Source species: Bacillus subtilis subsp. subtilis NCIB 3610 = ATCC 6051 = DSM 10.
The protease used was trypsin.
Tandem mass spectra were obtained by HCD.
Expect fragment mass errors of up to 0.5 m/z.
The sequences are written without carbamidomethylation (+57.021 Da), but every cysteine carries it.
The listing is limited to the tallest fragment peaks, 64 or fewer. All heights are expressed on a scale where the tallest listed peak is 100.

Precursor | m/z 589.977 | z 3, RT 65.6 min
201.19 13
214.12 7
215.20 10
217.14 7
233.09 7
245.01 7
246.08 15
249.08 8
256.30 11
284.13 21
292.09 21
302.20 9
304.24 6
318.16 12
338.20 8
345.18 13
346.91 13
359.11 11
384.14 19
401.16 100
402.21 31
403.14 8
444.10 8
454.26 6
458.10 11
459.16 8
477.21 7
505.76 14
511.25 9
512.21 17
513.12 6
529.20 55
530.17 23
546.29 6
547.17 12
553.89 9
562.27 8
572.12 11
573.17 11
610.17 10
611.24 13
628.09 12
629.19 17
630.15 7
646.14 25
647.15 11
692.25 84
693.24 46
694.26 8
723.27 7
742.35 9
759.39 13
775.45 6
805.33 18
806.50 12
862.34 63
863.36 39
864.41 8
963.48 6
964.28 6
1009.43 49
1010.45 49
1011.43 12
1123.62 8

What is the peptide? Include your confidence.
{"STLMNVLFGLYQPER": "99%"}

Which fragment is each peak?
401.16 → y3
692.25 → y5
862.34 → y7
529.20 → y4
1009.43 → y8
693.24 → y5 iso1
863.36 → y7 iso1
402.21 → y3 iso1
646.14 → b6
284.13 → b3-H2O
384.14 → y3-NH3
805.33 → y6
512.21 → y4-NH3
629.19 → b6-NH3
201.19 → y3++
611.24 → y10++ or b11-H2O++
759.39 → b7
547.17 → b5
806.50 → y6 iso1
647.15 → b6 iso1
302.20 → b3
511.25 → y4-H2O
742.35 → b7-NH3
562.27 → y9++
217.14 → b4++
630.15 → b6-NH3 iso1
963.48 → b9
304.24 → y2
513.12 → y4-NH3 iso1

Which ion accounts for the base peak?
The peak at m/z 401.16 comes from y3, that is, the last 3 residues (PER), charge 1+.

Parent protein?
Guanosine import ATP-binding protein NupO (nupO, O05253), residues 44 to 58.

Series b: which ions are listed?
b3, b4, b5, b6, b7 and b9.